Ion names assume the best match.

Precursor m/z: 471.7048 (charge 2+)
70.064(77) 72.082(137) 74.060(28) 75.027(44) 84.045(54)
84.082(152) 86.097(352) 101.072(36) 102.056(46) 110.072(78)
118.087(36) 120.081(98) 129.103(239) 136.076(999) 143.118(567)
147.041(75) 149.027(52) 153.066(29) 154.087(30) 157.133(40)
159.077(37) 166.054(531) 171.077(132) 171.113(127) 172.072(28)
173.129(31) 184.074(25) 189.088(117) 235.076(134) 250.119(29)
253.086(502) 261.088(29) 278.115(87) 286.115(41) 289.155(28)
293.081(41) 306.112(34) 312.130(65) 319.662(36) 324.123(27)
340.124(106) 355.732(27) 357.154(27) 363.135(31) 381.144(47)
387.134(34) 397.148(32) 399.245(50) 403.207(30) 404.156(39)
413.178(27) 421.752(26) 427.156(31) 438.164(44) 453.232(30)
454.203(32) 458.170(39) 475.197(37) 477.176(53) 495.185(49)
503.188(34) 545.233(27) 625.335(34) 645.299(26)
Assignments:
L/I immonium	86.097
y1-CH4SO	102.056
Y immonium	136.076
a2	143.118
int. AS	159.077
y1	166.054
b2	171.113
int. NG	172.072
y2-CH4SO	189.088
y2-H2O	235.076
int. YN-CO	250.119
y2	253.086
int. YN	278.115
int. NGGG	286.115
y3-H2O	306.112
y3	324.123
y4-H2O	363.135
y4	381.144
y5	438.164
y6-H2O	477.176
y6	495.185
b6-NH3	545.233
Likeliest peptide: GLYNGGGASM[+15.9949] (very strong, 99%)
Formula: C38H59N11O15S
Calculated mass: 941.3913 Da
Mass error: +4.0 ppm
Cleavages seen: 7 of 9
Species: Homo sapiens

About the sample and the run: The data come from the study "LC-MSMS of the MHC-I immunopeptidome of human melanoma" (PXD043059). The sample analysed here came from Homo sapiens. Sample conditions: extract: MHC class I immunoprecipitated peptides. Peptides analyzed as is, no protease digest. Mass spectrometer: orbitrap.